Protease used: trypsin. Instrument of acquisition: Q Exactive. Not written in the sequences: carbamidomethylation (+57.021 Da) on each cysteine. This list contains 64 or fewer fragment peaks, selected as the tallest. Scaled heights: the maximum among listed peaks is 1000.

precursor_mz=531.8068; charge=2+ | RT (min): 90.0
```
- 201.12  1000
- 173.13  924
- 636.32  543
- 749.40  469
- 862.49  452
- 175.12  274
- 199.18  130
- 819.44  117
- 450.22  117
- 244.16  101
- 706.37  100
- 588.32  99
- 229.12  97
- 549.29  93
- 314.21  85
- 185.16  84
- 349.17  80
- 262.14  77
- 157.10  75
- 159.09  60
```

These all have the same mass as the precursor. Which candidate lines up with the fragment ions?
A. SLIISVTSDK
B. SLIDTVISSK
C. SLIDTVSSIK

SLIISVTSDK, candidate A.

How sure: 99%
Peak identities: 173.13 a2, 201.12 b2, 262.14 y2, 314.21 b3, 349.17 y3, 450.22 y4, 549.29 y5, 636.32 y6, 749.40 y7, 862.49 y8